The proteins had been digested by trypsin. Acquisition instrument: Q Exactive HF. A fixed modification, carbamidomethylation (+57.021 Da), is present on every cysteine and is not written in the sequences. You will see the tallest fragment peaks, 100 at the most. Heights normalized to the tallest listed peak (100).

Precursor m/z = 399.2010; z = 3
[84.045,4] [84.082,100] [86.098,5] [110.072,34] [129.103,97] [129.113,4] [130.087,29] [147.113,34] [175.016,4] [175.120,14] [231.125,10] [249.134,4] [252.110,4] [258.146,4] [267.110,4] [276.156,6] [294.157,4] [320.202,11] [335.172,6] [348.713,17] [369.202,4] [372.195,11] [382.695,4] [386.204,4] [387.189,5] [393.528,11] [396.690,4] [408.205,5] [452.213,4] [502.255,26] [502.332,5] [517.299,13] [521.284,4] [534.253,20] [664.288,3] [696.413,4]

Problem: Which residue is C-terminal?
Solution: Lysine, written K.

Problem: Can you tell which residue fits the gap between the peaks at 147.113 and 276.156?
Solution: The observed gap, 129.043, agrees with the residue mass of glutamate (E), 129.043.

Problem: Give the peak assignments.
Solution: y1+ +K = 147.113, y2+ +E = 276.156, y4+ +LQ = 517.299, y8++ = 534.253, y1-H2O+ = 129.103, y1-NH3+ = 130.087, y2-H2O+ = 258.146, y3-H2O+ = 386.204, y3-NH3+ = 387.189, y8-CH4SO++ = 502.255, b2-NH3+ = 249.134, b7-NH3++ = 452.213, p-NH3+++ = 393.528, imm. E-H2O = 84.045, imm. K-NH3 = 84.082, imm. L/I = 86.098, imm. H = 110.072

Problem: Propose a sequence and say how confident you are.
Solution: KHEM[Oxidation]HLQEK (very high)

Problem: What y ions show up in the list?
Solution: y1, y2, y4 and y8.

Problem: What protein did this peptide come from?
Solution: UBX domain-containing protein 4 (A0A7M7G2K5), residues 271 to 279; it is shared, with other genes numbering 1.

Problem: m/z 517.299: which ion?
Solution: Peak m/z 517.299 -> y4+: the last 4 residues (LQEK), charge 1+.